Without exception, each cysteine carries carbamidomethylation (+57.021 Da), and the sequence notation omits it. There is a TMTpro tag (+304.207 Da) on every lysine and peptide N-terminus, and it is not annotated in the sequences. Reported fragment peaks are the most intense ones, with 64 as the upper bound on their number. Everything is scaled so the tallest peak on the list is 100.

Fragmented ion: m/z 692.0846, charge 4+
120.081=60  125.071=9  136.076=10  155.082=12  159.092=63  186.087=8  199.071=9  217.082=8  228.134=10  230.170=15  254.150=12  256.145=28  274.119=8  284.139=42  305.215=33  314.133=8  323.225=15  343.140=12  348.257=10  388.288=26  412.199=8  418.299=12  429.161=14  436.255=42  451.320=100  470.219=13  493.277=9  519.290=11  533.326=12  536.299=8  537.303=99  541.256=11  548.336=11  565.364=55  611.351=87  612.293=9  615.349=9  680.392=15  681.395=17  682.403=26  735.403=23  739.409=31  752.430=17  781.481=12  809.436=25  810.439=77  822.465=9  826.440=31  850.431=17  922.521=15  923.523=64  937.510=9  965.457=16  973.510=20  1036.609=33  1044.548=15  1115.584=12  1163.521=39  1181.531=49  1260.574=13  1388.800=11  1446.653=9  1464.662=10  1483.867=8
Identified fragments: Imm-F 120.081, Imm-W 159.092, internal TD-18 199.071, internal TD 217.082, internal PW-28 256.145, internal PW 284.139, tag ion 305.215, internal PTD 314.133, internal PTDD 429.161, b1 436.255, y1 451.320, internal PWW 470.219, b2-18 519.290, b2 537.303, internal PWWA 541.256, y2 611.351, internal PWWAA 612.293, b4 735.403, y4 739.409, y5 826.440, b5 850.431, b6 965.457, y6 973.510, y7 1044.548, y8 1115.584, b8-18 1163.521, b8 1181.531, b9-18 1260.574, b10-18 1446.653, b10 1464.662
Putative peptide: MTPTDDTDPWWAAFSGACK (99%)
PTMs: only the fixed ones
Formula: C111[13C]14H183N25[15N]4O37S2
Intensity explained: 60%
Backbone bonds with an ion: 14 of 18
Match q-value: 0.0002
Order taken from the database: P3-T4, T7-D8, P9-W10, G16-A17

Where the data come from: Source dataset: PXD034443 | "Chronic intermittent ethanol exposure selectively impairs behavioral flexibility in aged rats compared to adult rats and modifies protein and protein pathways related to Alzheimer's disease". Sample: Rattus norvegicus. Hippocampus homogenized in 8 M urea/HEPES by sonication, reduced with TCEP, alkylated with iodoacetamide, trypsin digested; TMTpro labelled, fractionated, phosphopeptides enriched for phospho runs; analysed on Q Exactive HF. Conditions of this sample: material: hippocampus; time: young adult (8 weeks old at start); tmt mix: ethanol gavage and water gavage rats; fraction: 6. Proteins were proteolysed with trypsin. Instrument | Q Exactive HF.